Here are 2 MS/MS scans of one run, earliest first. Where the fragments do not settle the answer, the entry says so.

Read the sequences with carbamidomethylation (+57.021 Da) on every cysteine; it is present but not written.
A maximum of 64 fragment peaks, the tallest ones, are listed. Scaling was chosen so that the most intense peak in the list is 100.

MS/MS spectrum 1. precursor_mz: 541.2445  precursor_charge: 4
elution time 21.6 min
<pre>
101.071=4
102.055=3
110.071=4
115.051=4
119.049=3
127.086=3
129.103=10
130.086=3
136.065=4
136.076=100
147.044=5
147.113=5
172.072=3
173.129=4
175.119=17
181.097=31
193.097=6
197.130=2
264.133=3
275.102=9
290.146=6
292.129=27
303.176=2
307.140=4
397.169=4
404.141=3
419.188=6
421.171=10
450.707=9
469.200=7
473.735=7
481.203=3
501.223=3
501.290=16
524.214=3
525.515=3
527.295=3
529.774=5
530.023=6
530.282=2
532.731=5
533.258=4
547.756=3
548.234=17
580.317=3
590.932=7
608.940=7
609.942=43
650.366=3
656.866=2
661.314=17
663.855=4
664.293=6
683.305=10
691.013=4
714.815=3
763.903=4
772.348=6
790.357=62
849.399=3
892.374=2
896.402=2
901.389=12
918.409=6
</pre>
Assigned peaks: none
Sequence: no confident match

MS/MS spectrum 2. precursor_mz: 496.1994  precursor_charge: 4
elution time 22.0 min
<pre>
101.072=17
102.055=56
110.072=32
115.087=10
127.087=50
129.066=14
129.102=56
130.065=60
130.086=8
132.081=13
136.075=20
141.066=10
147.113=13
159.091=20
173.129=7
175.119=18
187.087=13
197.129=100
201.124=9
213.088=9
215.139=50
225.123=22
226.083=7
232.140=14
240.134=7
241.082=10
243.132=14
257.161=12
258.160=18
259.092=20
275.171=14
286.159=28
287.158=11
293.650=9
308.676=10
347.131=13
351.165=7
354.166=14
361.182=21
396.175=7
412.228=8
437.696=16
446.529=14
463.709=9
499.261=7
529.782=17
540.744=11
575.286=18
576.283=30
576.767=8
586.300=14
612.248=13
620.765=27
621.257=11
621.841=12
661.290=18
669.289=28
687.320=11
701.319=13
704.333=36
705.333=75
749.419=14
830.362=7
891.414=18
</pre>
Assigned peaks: none
Sequence: not identified

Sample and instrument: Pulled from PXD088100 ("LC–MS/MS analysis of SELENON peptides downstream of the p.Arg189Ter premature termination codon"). Organism(s): Homo sapiens. The digesting enzyme was trypsin. These are HCD spectra acquired on Q Exactive.